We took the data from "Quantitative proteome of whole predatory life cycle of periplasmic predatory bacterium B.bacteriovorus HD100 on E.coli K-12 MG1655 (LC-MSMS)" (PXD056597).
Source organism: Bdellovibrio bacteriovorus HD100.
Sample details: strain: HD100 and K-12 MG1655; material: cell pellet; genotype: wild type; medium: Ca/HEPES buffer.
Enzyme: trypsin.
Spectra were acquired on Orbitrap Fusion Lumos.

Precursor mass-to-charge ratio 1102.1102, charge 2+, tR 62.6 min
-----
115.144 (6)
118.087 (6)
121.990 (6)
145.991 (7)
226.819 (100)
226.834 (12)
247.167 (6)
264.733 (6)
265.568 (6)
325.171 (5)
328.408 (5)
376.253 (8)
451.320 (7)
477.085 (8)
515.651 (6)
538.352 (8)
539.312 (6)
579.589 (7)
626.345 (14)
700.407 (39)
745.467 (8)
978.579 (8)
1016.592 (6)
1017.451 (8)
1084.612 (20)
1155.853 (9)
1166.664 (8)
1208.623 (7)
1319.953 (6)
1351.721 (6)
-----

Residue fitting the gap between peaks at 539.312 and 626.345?
Observed 87.033, residue mass 87.032, matched to serine (S).

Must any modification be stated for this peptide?
Yes, specifically a TMTpro tag on the N-terminus and a TMTpro tag on K15.

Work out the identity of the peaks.
y1+ at 451.320 | y2+ at 538.352 | y6+ at 978.579 | y8+ at 1166.664 | b1+ at 376.253 | b2+ at 539.312 | b3+ at 626.345 | b9-NH3+ at 1208.623

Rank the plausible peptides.
(+304.21)-AYSPNSLSTPETLSK(+304.21)
Conf.: 99%

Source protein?
Lipoprotein (Bd0415, Q6MQP5), residues 318 to 332.

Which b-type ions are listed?
b1, b2 and b3.

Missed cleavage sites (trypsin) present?
Missed sites: 0.